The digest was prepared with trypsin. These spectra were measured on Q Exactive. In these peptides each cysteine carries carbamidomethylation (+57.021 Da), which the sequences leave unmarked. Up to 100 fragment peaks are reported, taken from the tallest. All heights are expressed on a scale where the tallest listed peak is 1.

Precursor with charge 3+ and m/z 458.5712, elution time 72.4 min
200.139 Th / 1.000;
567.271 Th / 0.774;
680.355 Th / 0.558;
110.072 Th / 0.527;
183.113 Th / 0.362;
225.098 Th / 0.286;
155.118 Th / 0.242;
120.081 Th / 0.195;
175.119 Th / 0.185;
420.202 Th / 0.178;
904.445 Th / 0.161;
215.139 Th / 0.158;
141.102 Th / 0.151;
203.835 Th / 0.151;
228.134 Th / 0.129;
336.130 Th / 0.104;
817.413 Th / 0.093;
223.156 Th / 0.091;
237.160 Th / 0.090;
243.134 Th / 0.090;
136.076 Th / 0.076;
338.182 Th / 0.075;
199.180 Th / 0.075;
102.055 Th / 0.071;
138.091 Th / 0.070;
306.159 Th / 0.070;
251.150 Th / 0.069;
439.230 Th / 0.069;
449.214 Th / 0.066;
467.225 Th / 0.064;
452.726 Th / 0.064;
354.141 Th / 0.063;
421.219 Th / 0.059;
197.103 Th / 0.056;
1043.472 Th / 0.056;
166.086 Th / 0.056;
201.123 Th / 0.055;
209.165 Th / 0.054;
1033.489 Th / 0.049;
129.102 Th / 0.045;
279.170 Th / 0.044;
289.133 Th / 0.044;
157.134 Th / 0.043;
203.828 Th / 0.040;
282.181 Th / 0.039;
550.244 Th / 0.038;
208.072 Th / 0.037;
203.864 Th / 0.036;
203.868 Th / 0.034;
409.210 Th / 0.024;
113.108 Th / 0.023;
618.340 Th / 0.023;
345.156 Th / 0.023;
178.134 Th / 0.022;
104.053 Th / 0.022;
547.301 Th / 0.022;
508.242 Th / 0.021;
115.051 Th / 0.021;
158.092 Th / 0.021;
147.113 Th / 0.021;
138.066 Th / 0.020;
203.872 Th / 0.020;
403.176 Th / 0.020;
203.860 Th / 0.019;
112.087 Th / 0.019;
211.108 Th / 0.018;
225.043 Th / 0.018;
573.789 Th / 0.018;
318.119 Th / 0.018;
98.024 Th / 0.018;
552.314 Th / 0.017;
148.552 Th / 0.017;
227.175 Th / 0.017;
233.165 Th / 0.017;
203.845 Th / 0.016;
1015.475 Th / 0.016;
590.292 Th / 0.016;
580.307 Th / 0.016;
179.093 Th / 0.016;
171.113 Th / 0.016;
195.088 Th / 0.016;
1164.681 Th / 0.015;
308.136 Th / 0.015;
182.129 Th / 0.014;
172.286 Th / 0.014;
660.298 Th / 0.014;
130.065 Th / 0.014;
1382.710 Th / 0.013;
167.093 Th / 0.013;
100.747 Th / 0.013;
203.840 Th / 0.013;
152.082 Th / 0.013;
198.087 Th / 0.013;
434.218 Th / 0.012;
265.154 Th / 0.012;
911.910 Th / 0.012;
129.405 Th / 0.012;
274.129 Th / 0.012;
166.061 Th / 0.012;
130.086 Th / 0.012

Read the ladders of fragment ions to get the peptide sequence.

The neutral mass is 1372.692 Da for the 3+ precursor at m/z 458.5712.

y ions, from the C-terminus, starting at water plus a proton (19.018):
y1 175.119: +156.101 = R
y2 306.159: +131.040 = M
y3 420.202: +114.043 = N
y4 567.271: +147.069 = F
y5 680.355: +113.084 = L/I
y6 817.413: +137.058 = H
y7 904.445: +87.032 = S
y8 1033.489: +129.044 = E
Going from the last y ion to the whole peptide (MH+): 340.21 = an unassigned stretch

Putting the steps together: (340.21 Da)ESHLFNMR. This is not a full sequence. Leu and Ile weigh the same, so both are written L.

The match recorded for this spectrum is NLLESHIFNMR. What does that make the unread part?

The gap of 340.21 is NLL, calculated 340.211.
Total: 1372.692 Da calculated, 1372.692 Da from the precursor.

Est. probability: 0.99
Ions assigned: imm E 102.055, imm M 104.053, imm H 110.072, imm R-NH3 112.087, imm F 120.081, y1-NH3 158.092, y1 175.119, int(SH-CO) 197.103, int(LL-CO) 199.180, a2 200.139, b2-NH3 211.108, int(LE-CO) 215.139, int(HI-CO) 223.156, int(SH) 225.098, int(LL) 227.175, b2 228.134, int(LE) 243.134, int(HI) 251.150, y2-NH3 289.133, y2 306.159, int(ESH-H2O) 336.130, int(SHI) 338.182, int(ESH) 354.141, y3-NH3 403.176, y6²⁺ 409.210, y3 420.202, y7²⁺ 452.726, int(LESH) 467.225, y8-H2O²⁺ 508.242, y4-NH3 550.244, y4 567.271, y9²⁺ 573.789, y5 680.355, y6 817.413, y7 904.445, y8-H2O 1015.475, y8 1033.489